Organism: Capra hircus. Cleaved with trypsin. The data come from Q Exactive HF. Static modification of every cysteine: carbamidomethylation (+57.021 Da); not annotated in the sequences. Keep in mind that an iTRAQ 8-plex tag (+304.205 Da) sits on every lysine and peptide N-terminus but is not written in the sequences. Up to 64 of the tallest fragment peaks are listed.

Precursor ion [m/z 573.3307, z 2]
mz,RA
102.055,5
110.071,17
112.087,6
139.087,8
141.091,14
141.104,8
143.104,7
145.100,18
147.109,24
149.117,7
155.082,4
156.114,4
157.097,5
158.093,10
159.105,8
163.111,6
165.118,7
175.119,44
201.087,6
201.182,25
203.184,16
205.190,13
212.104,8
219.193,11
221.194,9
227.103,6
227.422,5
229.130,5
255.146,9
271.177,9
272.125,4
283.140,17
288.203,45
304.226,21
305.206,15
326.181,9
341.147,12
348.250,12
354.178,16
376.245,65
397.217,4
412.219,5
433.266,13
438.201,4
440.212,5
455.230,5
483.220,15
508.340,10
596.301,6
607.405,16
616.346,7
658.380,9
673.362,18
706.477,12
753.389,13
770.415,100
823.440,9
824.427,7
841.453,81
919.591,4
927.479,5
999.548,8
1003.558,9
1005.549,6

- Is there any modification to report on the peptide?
  None to report.

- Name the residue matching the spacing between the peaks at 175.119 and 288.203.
  The step is 113.084; leucine or isoleucine (L/I) has residue mass 113.084 and matches it.

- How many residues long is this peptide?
  Residues: 9.

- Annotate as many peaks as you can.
  175.119 = y1, 288.203 = y2, 616.346 = y6, 673.362 = y7, 770.415 = y8, 376.245 = b1, 658.380 = b5, 158.093 = y1-NH3, 271.177 = y2-NH3, 753.389 = y8-NH3, 212.104 = int PGG, 272.125 = int AAE, 283.140 = int PGGA, 354.178 = int PGGAA, 483.220 = int PGGAAE, 102.055 = Imm-E, 112.087 = Imm-R-NH3

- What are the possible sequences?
  APGGAAELR
Estimated probability: 99%

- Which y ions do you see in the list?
  y1, y2, y6, y7 and y8.

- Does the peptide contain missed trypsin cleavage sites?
  Missed sites: 0.

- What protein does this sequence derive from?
  Aminopeptidase B (RNPEP, A0A452FFA7), residues 96 to 104 (not unique: other genes encoding it, 2).